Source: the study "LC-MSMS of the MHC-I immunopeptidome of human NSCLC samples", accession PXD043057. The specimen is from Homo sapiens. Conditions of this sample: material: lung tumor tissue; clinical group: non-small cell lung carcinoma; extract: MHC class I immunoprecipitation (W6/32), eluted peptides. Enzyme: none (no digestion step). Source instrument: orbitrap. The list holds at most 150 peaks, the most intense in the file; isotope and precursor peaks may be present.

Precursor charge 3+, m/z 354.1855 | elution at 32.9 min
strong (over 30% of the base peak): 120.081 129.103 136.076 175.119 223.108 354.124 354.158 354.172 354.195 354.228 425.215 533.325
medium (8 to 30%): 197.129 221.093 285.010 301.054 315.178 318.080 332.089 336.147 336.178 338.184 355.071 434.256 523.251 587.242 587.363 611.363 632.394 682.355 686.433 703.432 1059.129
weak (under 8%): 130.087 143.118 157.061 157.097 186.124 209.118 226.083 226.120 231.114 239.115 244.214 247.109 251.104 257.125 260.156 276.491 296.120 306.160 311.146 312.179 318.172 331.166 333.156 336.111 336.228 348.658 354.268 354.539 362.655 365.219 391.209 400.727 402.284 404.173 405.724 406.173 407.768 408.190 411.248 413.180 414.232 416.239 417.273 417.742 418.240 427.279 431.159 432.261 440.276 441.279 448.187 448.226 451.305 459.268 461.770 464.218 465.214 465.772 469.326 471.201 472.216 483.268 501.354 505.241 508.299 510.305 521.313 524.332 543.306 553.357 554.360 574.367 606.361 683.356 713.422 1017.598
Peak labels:
136.076  immonium Y
175.119  y1
223.108  a2
251.104  b2
338.184  y2
405.724  y7++
408.190  y3-NH3
425.215  y3
505.241  b5-H2O
523.251  b5
682.355  y6
683.356  y6 13C
Call: SYKGSISYR
Match confidence: confident
PTMs: none; Calculated mass: 1059.5349 Da; Mass error: -0.2 ppm; Backbone bonds with an ion: 6 of 8; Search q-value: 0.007; Protein match: Sterile alpha motif domain-containing protein 1 (SAMD1, Q6SPF0); Protein positions: 86-94; Species: Homo sapiens